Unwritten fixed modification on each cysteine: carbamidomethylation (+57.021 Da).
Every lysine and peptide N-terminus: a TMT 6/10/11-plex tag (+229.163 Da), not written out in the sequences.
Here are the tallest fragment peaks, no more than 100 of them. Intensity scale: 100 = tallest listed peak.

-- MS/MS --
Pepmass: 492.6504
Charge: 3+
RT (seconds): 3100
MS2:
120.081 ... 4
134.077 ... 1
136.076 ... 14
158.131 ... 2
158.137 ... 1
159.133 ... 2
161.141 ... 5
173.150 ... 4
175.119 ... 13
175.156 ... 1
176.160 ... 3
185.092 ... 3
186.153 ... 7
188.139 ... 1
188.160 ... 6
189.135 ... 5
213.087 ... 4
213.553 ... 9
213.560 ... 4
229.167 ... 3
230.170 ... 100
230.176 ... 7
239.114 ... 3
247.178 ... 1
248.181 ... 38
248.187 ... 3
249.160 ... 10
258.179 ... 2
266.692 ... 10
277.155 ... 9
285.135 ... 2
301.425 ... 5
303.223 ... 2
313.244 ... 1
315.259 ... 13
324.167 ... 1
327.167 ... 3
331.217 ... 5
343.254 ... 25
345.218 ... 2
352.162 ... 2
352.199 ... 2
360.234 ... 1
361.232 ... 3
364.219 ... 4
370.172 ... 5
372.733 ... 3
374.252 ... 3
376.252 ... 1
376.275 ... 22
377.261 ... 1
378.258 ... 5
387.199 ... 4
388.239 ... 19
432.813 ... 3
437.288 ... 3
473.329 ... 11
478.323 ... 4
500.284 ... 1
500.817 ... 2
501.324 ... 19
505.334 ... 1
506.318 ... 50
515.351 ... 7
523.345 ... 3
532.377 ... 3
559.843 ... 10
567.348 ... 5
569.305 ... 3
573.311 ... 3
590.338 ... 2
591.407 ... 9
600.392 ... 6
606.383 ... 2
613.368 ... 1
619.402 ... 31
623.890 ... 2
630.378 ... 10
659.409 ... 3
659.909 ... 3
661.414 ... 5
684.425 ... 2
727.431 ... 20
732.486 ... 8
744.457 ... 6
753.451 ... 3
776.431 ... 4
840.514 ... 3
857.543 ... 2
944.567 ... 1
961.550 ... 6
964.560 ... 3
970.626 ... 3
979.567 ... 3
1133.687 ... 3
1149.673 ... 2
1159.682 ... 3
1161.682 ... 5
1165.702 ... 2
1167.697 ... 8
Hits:
1. IYLLPDRK	0.99
Chemical formula: C64[13C]8H120N14[15N]2O16; Calculated mass: 1474.9277 Da; Mass error: +1.1 ppm; Bonds covered: 6 of 7; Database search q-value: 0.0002; Measured neutral mass: 1474.929 Da; Stretches of unproven order: P5-D6
Interpreted peaks:
immonium Y: 136.076
cleaved tag: 230.170
y2-17^2: 258.179
y2^2: 266.692
a1: 315.259
b1: 343.254
y4-17^2: 364.219
y4^2: 372.733
y1: 376.275
a2: 478.323
b2: 506.318
y2-17: 515.351
y2: 532.377
y7^2: 567.348
a3: 591.407
b3: 619.402
y3-17: 630.378
y4-17: 727.431
b4: 732.486
y4: 744.457
y5-17: 840.514
y5: 857.543
b6: 944.567
y6: 970.626
y7: 1133.687

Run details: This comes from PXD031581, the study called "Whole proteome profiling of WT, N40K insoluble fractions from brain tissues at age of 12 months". The biological material was derived from Mus musculus. Recorded for this sample: run type: fraction series; material: hippocampus; time: 12 months of age; extract: RIPA-insoluble fraction (8 M urea, 2% SDS); tmt mix: wild type and N40K transgenic; fraction: 36. Proteins were proteolysed with trypsin. For these measurements the instrument was Q Exactive HF and fragmentation was done by HCD.